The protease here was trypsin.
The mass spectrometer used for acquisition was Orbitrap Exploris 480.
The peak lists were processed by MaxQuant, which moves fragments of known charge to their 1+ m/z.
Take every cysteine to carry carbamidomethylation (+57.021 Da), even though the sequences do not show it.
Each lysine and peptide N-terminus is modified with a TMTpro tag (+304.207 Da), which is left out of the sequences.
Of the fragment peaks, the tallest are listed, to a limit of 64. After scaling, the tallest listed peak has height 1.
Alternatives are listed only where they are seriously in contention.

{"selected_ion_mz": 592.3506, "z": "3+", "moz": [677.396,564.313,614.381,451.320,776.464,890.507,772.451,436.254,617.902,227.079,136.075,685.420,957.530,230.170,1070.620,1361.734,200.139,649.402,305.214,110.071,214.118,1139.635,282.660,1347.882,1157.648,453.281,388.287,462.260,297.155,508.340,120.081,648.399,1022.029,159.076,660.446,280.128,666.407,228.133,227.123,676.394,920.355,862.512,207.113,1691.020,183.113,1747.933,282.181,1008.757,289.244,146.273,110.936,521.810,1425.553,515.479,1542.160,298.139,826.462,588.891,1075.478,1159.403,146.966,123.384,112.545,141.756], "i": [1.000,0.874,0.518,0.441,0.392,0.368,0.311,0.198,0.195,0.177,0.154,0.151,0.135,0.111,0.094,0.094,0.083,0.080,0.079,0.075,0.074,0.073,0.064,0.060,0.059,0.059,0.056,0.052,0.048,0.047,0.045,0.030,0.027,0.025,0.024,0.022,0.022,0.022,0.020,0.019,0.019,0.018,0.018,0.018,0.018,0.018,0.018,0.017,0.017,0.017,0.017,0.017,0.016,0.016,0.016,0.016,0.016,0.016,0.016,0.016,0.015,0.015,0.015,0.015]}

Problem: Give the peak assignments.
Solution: {"y1": 451.320, "y2": 614.381, "y3": 685.420, "y4": 772.451, "b1": 436.254, "b2": 564.313, "b3": 677.396, "b4": 776.464, "b5": 890.507, "a3": 649.402, "a5": 862.512, "internal SA": 159.076, "internal NI-CO": 200.139, "internal VN": 214.118, "internal NI": 228.133, "imm Y": 136.075, "whole tag": 305.214}

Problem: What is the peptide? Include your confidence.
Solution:
1. MQIVNISAYK (very strong)

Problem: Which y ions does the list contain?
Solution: y1, y2, y3 and y4.

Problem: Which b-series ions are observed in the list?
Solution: b1, b2, b3, b4 and b5.